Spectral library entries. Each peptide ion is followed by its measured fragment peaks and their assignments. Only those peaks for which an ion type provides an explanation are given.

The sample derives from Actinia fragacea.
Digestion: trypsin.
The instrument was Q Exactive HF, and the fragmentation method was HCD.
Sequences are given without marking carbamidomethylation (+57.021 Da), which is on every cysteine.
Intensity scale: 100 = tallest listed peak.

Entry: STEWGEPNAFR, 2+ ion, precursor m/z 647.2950
• [102.055,22] immonium E
• [120.081,10] immonium F
• [158.092,3] y1-NH3
• [159.091,30] immonium W
• [161.091,12] a2
• [171.076,38] b2-H2O
• [175.118,12] y1
• [186.087,4] NA internal
• [187.071,11] GE internal
• [189.086,13] b2
• [212.102,3] PN internal
• [244.107,4] WG internal
• [283.139,4] PNA internal
• [288.133,5] EW-CO internal
• [298.117,9] EW-H2O internal
• [300.118,35] b3-H2O
• [302.662,5] y5²⁺
• [316.128,5] EW internal
• [318.128,11] b3
• [322.186,7] y2
• [355.138,3] EWG-H2O internal
• [373.148,5] EWG internal
• [480.220,3] y8-NH3²⁺
• [480.719,3] y8-NH3²⁺ isotope
• [504.205,4] b4
• [587.291,6] y5-NH3
• [604.317,100] y5
• [733.358,13] y6
• [790.380,94] y7
• [976.458,61] y8
• [1087.483,4] y9-H2O
• [1105.500,17] y9
Reliability: very high, 99%

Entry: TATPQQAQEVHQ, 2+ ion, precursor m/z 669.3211
• [101.071,25] immonium Q
• [110.071,100] immonium H
• [145.097,27] a2
• [173.091,71] b2
• [284.134,27] y2
• [354.175,26] PQQ internal
• [512.252,28] y4
• [524.244,24] y9-NH3²⁺
• [532.756,58] y9²⁺
• [660.317,22] precursor-H2O²⁺
• [711.336,29] y6
• [822.364,26] y7-NH3
• [839.394,30] y7
• [1064.508,54] y9
Reliability: very high, 99%

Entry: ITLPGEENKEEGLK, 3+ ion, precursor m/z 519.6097
• [102.055,4] immonium E
• [127.086,4] PG-CO internal
• [129.102,20] y1-H2O
• [130.086,9] y1-NH3
• [143.117,5] GL-CO internal
• [147.112,20] y1
• [155.081,9] PG internal
• [171.112,5] GL internal
• [183.149,4] LP-CO internal
• [187.143,40] a2
• [197.128,25] b2-H2O
• [211.144,3] LP internal
• [215.138,23] b2
• [260.196,4] y2
• [284.123,7] PGE internal
• [310.211,6] b3-H2O
• [317.217,7] y3
• [410.536,6] y11³⁺
• [413.165,7] PGEE internal
• [446.258,6] y4
• [566.775,14] y10²⁺
• [575.300,5] y5
• [606.294,5] y11-H2O²⁺
• [606.792,7] y11-NH3²⁺
• [615.301,100] y11²⁺
• [671.842,10] y12²⁺
• [817.436,6] y7
• [946.478,5] y8
• [1075.524,3] y9
• [1132.544,14] y10
• [1229.596,10] y11
Reliability: very high, 99%

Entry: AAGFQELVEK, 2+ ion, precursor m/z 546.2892
• [101.071,18] immonium Q
• [102.055,16] immonium E
• [115.086,86] a2
• [120.080,100] immonium F
• [129.065,18] AG internal
• [129.102,50] y1-H2O
• [130.086,22] y1-NH3
• [143.081,72] b2
• [147.112,38] y1
• [177.101,46] GF-CO internal
• [200.102,49] b3
• [201.122,28] VE-CO internal
• [205.096,13] GF internal
• [215.138,12] EL-CO internal
• [229.117,15] VE internal
• [243.133,10] EL internal
• [258.107,14] QE internal
• [258.143,22] y2-H2O
• [276.133,13] FQ internal
• [276.154,26] y2
• [364.200,9] y6-H2O²⁺
• [371.190,11] QEL internal
• [375.221,16] y3
• [462.195,15] GFQE internal
• [488.305,20] y4
• [617.347,33] y5
• [727.393,8] y6-H2O
• [728.378,29] y6-NH3
• [745.403,38] y6
• [892.472,16] y7
• [949.490,44] y8
Reliability: very high, 99%